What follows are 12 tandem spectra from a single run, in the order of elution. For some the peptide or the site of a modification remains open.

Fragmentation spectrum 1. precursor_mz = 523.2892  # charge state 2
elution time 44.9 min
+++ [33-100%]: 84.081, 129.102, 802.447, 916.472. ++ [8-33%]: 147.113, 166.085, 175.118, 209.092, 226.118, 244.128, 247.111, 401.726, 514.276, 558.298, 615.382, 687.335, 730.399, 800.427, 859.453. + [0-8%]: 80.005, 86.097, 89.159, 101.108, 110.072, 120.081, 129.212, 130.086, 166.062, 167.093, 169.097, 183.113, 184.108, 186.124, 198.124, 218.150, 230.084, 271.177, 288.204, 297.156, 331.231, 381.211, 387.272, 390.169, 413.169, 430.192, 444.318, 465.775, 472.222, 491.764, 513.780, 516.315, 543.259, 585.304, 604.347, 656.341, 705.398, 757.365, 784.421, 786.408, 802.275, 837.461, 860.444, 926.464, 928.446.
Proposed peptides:
  KGEDVEVLR as its M+1 isotope, very strong
Fragment ions: 84.08 [imm. K-17], 86.10 [imm. L/I], 101.11 [a1], 169.10 [b2-17], 175.12 [y1], 186.12 [b2], 271.18 [y2-17], 288.20 [y2], 297.16 [b3-18], 387.27 [y3], 413.17 [b4-17], 430.19 [b4], 513.78 [precursor-18(2+)], 514.28 [precursor-17(2+)], 516.32 [y4], 615.38 [y5], 757.37 [b7], 859.45 [y7], 916.47 [y8]

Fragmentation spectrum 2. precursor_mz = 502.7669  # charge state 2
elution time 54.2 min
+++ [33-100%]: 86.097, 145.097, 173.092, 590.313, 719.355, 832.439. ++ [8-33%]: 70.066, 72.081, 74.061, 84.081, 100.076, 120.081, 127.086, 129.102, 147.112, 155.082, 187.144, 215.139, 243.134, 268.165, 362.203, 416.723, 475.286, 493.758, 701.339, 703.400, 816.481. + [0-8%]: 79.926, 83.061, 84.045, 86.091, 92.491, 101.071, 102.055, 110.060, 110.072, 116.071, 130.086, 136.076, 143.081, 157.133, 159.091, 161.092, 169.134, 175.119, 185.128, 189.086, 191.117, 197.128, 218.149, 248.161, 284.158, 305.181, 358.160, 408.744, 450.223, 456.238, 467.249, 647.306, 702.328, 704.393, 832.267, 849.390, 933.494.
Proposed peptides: unassigned

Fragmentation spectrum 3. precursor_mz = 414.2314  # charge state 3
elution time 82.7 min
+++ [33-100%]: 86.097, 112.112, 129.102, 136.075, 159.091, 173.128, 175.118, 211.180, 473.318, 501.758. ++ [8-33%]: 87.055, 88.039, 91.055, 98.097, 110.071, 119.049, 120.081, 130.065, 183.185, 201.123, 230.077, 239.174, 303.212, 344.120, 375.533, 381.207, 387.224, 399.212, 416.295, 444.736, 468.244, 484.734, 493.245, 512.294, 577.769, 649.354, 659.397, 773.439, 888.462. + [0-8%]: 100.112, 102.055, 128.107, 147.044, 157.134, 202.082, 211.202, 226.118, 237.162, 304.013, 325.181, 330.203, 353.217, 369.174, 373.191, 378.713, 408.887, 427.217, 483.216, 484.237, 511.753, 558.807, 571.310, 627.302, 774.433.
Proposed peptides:
  (+26.02)-VLNDNWGIKR, moderate
Fragment ions: 86.10 [imm. L/I], 87.06 [imm. N], 88.04 [imm. D], 98.10 [a1], 159.09 [imm. W], 175.12 [y1], 202.08 [int ND-28], 211.18 [a2], 230.08 [int ND], 237.16 [y4(2+)], 239.17 [b2], 303.21 [y2], 330.20 [y5(2+)], 344.12 [int NDN], 353.22 [b3], 378.71 [y6-17(2+)], 387.22 [y6(2+)], 416.30 [y3], 444.74 [y7(2+)], 468.24 [b4], 473.32 [y4], 493.25 [y8-17(2+)], 501.76 [y8(2+)], 659.40 [y5], 773.44 [y6], 888.46 [y7]

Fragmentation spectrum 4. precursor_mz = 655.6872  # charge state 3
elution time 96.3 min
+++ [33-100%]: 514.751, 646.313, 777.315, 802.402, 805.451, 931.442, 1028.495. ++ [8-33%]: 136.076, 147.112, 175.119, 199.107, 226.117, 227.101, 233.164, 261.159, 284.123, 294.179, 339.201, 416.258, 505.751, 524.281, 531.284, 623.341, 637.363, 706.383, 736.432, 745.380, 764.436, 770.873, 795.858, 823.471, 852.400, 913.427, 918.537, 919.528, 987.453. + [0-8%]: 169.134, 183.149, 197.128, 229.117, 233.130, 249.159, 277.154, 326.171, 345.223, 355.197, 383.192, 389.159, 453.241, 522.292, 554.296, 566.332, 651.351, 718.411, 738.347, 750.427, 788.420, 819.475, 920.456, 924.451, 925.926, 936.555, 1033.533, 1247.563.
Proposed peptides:
  LPQLNAVSIPEGVDDAAVR as its M+1 isotope, very strong
Fragment ions: 175.12 [y1], 183.15 [a2], 199.11 [int PE-28], 226.12 [int PQ], 227.10 [int PE], 284.12 [int PEG], 339.20 [b3], 345.22 [y3], 383.19 [int PEGV], 416.26 [y4], 453.24 [int PQLN], 505.75 [y10-18(2+)], 514.75 [y10(2+)], 524.28 [int PQLNA], 531.28 [y5], 566.33 [b5], 637.36 [b6], 646.31 [y6], 736.43 [b7], 745.38 [y7], 802.40 [y8], 805.45 [b8-18], 913.43 [y9-18], 918.54 [b9-18], 919.53 [b9-17], 931.44 [y9], 1028.50 [y10]

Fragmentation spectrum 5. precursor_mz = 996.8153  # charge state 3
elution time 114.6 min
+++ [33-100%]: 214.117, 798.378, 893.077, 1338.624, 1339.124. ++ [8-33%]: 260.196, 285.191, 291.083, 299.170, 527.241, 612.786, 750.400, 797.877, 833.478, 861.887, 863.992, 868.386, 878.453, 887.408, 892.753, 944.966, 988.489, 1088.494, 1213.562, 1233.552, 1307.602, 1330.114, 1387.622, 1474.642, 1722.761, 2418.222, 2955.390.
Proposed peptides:
  AAAVPIYQTTSYTFDDTQHGADLFDLK, strong
Fragment ions: 214.12 [b3], 260.20 [y2], 750.40 [y6], 878.45 [y8], 1233.55 [y21(2+)], 1307.60 [b24(2+)], 1330.11 [y23-17(2+)], 1338.62 [y23(2+)], 1339.12 [y23(2+) iso1]

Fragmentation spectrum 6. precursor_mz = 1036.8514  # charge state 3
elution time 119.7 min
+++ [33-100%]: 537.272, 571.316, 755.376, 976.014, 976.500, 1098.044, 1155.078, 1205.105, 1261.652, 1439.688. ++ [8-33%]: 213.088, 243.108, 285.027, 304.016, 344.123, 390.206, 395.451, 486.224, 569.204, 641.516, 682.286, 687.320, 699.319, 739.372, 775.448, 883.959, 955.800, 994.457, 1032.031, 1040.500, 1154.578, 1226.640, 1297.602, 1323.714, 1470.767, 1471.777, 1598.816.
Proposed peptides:
  AGNPDMLTLDEPSPAGAFAYNTVLC(+57.02)NIKK as its M+1 isotope, strong
Fragment ions: 213.09 [int PD], 243.11 [b3], 569.20 [b6-17], 682.29 [b7-17], 699.32 [b7], 775.45 [y6], 883.96 [y16(2+)], 976.01 [y18(2+)], 1032.03 [y19-17(2+)], 1098.04 [y20(2+)], 1154.58 [y21(2+)], 1155.08 [y21(2+) iso1], 1205.11 [y22(2+)], 1261.65 [y23(2+)], 1323.71 [y11], 1470.77 [y12], 1471.78 [y12 iso1], 1598.82 [y14]

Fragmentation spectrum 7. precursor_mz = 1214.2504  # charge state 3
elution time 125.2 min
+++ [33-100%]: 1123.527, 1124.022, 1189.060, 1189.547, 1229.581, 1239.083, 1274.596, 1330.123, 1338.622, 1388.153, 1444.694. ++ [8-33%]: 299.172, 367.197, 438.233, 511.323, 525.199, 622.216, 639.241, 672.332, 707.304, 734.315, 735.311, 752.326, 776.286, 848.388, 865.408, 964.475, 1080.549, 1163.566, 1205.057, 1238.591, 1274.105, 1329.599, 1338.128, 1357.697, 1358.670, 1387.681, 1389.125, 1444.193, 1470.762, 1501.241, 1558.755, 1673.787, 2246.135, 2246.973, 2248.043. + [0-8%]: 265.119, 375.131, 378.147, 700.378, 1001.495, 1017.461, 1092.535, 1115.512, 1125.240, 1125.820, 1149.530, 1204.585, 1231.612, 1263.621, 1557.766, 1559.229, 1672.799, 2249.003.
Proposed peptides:
  YTMENIIVQAVMPTC(+57.02)SQSDIKPMETVSFAYGK as its M+2 isotope, strong
  YTMENIIVQAVMPTC(+57.02)SQ(+0.98)SDIKPMETVSFAYGK as its M+1 isotope, very weak
Either deamidation, or the instrument picked a heavier isotope.
Fragment ions under the best match: 265.12 [b2], 299.17 [int VQA], 367.20 [y3], 375.13 [int MEN], 378.15 [b3-18], 438.23 [y4], 525.20 [b4], 622.22 [b5-17], 639.24 [b5], 672.33 [y6], 734.32 [b6-18], 735.31 [b6-17], 752.33 [b6], 848.39 [b7-17], 865.41 [b7], 964.48 [b8], 1001.50 [y9], 1092.54 [b9], 1115.51 [y10-17], 1123.53 [y20(2+)], 1124.02 [y20(2+) iso1], 1163.57 [b10], 1189.06 [y21(2+)], 1229.58 [y11], 1238.59 [y22(2+)], 1239.08 [y22(2+) iso1], 1274.11 [y23(2+)], 1274.60 [y23(2+) iso1], 1329.60 [y24-17(2+)], 1338.13 [y24(2+)], 1338.62 [y24(2+) iso1], 1357.70 [y12], 1387.68 [y25(2+)], 1444.19 [y26(2+)], 1444.69 [y26(2+) iso1], 1470.76 [y13], 1557.77 [y28(2+)], 1672.80 [y15]

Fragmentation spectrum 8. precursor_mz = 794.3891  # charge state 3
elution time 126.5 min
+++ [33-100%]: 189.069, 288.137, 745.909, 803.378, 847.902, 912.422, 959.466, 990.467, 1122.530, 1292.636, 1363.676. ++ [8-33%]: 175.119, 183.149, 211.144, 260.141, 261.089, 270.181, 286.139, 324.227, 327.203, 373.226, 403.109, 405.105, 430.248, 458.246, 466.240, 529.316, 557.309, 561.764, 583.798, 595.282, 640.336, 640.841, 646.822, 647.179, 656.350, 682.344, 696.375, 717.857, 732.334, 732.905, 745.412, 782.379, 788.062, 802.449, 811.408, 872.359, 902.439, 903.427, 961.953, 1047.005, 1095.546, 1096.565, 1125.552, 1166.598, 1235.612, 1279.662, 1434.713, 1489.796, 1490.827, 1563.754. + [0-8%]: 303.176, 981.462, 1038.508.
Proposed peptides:
  MGVLGVEMEAAGLYGVAHEYGAR as its M+1 isotope, strong
Fragment ions: 175.12 [y1], 189.07 [b2], 260.14 [a3], 261.09 [int EM], 270.18 [int GVL], 286.14 [int GVE], 288.14 [b3], 303.18 [y3], 327.20 [int GVLG], 430.25 [a5], 458.25 [b5], 466.24 [y4], 529.32 [a6], 557.31 [b6], 561.76 [y10(2+)], 595.28 [y5], 646.82 [y12(2+)], 682.34 [y13(2+)], 717.86 [y14(2+)], 732.33 [y6], 782.38 [y15(2+)], 803.38 [y7], 847.90 [y16(2+)], 902.44 [y8], 912.42 [y17(2+)], 959.47 [y9], 961.95 [y18(2+)], 981.46 [y19-18(2+)], 990.47 [y19(2+)], 1047.01 [y20(2+)], 1122.53 [y10], 1235.61 [y11], 1292.64 [y12], 1363.68 [y13], 1434.71 [y14], 1563.75 [y15]

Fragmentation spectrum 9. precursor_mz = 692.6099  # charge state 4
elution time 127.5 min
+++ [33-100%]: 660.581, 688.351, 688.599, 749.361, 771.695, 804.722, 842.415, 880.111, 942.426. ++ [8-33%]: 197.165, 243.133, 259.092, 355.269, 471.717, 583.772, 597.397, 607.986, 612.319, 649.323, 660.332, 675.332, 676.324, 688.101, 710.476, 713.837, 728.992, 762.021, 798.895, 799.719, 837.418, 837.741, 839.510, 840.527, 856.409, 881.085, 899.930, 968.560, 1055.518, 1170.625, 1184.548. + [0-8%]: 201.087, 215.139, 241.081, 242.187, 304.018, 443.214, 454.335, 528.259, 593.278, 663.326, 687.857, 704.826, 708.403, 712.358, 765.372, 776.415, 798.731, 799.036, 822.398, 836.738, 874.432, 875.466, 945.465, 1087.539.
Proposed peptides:
  KLIELLEESDVAEIEIHEGEESVR as its M+1 isotope, very strong
Fragment ions: 201.09 [int AE], 215.14 [int IE-28], 241.08 [int EE-18], 242.19 [b2], 243.13 [int IE], 259.09 [int EE], 355.27 [b3], 443.21 [int AEIE], 471.72 [y8(2+)], 528.26 [y9(2+)], 583.77 [y10-18(2+)], 597.40 [b5], 649.32 [y11(2+)], 660.33 [y23(4+)], 660.58 [y23(4+) iso1], 676.32 [y6], 687.86 [precursor-18(4+)], 688.10 [precursor-17(4+)], 688.35 [precursor-17(4+) iso1], 688.60 [precursor-17(4+) iso2], 704.83 [y12-18(2+)], 710.48 [b6], 713.84 [y12(2+)], 749.36 [y13(2+)], 798.90 [y14(2+)], 804.72 [y21(3+)], 839.51 [b7], 842.42 [y22(3+)], 856.41 [y15(2+)], 880.11 [y23(3+)], 899.93 [y16(2+)], 942.43 [y8], 968.56 [b8], 1055.52 [y9], 1170.63 [b10], 1184.55 [y10]

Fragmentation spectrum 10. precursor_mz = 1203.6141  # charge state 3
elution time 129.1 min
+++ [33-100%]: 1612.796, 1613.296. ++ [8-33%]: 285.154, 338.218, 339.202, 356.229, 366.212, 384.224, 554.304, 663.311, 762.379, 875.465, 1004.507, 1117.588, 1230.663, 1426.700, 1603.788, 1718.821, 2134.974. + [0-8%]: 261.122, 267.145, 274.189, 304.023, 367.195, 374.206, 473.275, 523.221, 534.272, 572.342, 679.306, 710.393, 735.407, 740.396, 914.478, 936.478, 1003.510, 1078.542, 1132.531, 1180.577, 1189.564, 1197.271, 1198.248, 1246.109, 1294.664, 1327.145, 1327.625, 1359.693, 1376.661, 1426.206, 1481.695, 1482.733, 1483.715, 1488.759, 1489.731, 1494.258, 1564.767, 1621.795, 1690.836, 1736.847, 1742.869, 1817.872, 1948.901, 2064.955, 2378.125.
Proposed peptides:
  QVGVPYIVVYLNKADMVDDEELLELVEMEVR as its M+1 isotope, strong
  QVGVPYIVVYLN(+0.98)KADMVDDEELLELVEMEVR, very weak
Either deamidation, or the instrument picked a heavier isotope.
Fragment ions under the best match: 261.12 [int PY], 267.15 [b3-18], 274.19 [y2], 285.15 [b3], 356.23 [a4], 366.21 [b4-18], 367.20 [b4-17], 374.21 [int PYI], 384.22 [b4], 473.28 [int VPYI], 534.27 [y4], 572.34 [int PYIVV], 663.31 [y5], 735.41 [int PYIVVY], 740.40 [b7-17], 762.38 [y6], 875.47 [y7], 1004.51 [y8], 1117.59 [y9], 1180.58 [b21-18(2+)], 1189.56 [b21(2+)], 1197.27 [precursor-18(3+)], 1230.66 [y10], 1246.11 [b22(2+)], 1327.15 [y22(2+)], 1359.69 [y11], 1376.66 [y23(2+)], 1426.21 [y24(2+)], 1426.70 [y24(2+) iso1], 1482.73 [y25(2+)], 1488.76 [y12], 1603.79 [y13], 1612.80 [y27(2+)], 1613.30 [y27(2+) iso1], 1690.84 [y29(2+)], 1718.82 [y14], 1817.87 [y15], 1948.90 [y16], 2134.97 [y18], 2378.13 [b21]

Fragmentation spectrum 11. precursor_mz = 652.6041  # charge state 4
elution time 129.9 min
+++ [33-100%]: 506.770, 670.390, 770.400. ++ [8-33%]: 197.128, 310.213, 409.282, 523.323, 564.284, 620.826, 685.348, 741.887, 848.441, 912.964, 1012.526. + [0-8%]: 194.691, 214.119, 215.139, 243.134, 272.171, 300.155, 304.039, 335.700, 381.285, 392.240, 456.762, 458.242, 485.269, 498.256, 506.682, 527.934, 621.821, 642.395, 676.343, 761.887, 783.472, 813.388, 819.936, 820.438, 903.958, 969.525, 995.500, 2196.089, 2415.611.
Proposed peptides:
  (+26.02)-IGLVNFLEGVGLEIDPNMIERPR, strong
Fragment ions: 197.13 [b2], 214.12 [int VN], 215.14 [int LE-28], 243.13 [int LE], 272.17 [y2], 300.16 [int LEG], 310.21 [b3], 335.70 [y5(2+)], 381.29 [a4], 409.28 [b4], 458.24 [y7(2+)], 498.26 [y8-17(2+)], 506.77 [y8(2+)], 523.32 [b5], 564.28 [y9(2+)], 620.83 [y10(2+)], 642.40 [a6], 670.39 [b6], 676.34 [y11-18(2+)], 685.35 [y11(2+)], 741.89 [y12(2+)], 761.89 [y13-17(2+)], 770.40 [y13(2+)], 783.47 [b7], 819.94 [y14(2+)], 820.44 [y14(2+) iso1], 848.44 [y15(2+)], 903.96 [y16-18(2+)], 912.96 [y16(2+)], 969.53 [b9], 995.50 [y8-17], 1012.53 [y8]

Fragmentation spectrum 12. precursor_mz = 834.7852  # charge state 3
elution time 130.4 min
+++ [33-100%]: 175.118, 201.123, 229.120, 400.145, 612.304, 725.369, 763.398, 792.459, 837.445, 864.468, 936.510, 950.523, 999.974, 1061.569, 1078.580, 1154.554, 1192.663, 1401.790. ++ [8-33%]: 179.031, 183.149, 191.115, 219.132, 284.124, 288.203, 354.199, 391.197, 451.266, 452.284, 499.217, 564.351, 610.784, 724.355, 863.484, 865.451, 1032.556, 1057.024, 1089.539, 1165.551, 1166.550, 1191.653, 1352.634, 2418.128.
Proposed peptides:
  DLATYGFLGYPLLQSADILIYR, strong
Fragment ions: 175.12 [y1], 201.12 [a2], 229.12 [b2], 451.27 [y3], 452.28 [int PLLQ], 564.35 [y4], 792.46 [y6], 863.48 [y7], 950.52 [y8], 1061.57 [y9-17], 1078.58 [y9], 1191.65 [y10], 1192.66 [y10 iso1], 1401.79 [y12]

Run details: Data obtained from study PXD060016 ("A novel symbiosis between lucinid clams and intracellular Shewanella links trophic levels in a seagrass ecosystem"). Conditions of this sample: organism: Loripes orbiculatus with symbionts (Candidatus Thiodiazotropha taylori, Shewanella sp.); material: gill tissue; setting: intertidal seagrass sediment. The enzyme used for digestion was trypsin. The spectra come from Q Exactive HF, and fragmentation was by HCD.